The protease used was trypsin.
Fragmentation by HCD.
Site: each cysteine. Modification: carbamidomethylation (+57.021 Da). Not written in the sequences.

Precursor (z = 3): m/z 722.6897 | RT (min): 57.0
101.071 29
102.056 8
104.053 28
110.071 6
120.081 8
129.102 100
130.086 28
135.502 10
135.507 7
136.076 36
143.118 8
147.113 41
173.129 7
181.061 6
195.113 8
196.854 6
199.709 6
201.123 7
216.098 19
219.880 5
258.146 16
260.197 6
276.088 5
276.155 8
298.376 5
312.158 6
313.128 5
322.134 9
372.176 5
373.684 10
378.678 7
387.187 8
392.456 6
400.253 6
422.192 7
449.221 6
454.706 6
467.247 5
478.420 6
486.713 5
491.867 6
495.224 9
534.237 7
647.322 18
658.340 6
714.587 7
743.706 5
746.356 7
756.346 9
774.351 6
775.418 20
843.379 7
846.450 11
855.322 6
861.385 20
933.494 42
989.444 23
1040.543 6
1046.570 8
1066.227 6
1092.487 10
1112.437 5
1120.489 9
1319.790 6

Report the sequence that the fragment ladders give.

For the precursor at m/z 722.6897 in charge state 3+, the neutral mass is 2165.047 Da.

Starting from water plus a proton (19.018), the y series reads from the C-terminus:
y1 147.113: +128.095 = K
y2 276.155: +129.042 = E
y4 534.237: +258.082 = a gap consistent with E + E
y5 647.322: +113.085 = L/I
y6 775.418: +128.096 = K
y7 846.450: +71.032 = A
y8 933.494: +87.044 = S
y9 1046.570: +113.076 = L/I
Taking the last y ion from MH+ leaves 1119.48 = an unassigned stretch

Beginning at a proton (1.007), read the b ions from the N-terminus:
b(n) 774.351: +773.344 = an unassigned stretch
b(n) 861.385: +87.034 = S
b(n) 989.444: +128.059 = Q
b(n) 1120.489: +131.045 = M

The steps fix [773.344 Da]SQMLSAKL[258.082 Da]EK, where a mass stands for residues that they leave open. Leu and Ile weigh the same, so both are written L.

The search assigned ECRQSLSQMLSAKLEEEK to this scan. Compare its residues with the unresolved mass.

The gap of 773.344 is EC[Carbamidomethyl]RQSL, calculated 773.349.
The gap of 258.082 is EE, calculated 258.085.
Its calculated mass is 2165.046 Da, and the precursor gives 2165.047.

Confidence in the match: 99%
Peak labels: y1 147.113, y2 276.155, y4 534.237, y5 647.322, y6 775.418, y7 846.450, y8 933.494, y8++ 467.247, y9 1046.570, b6 774.351, b7 861.385, b8 989.444, b8++ 495.224, b9 1120.489, y1-H2O 129.102, y1-NH3 130.086, y2-H2O 258.146, y3-H2O 387.187, b5-H2O++ 322.134, b6-H2O 756.346, b6-H2O++ 378.678, b7-H2O 843.379, b7-H2O++ 422.192, b8-NH3++ 486.713, a1 102.056, a6 746.356, a9 1092.487, internal SL-CO 173.129, internal SL 201.123, internal QS 216.098, internal LEE 372.176, internal LSAK 400.253, immonium Q 101.071, immonium M 104.053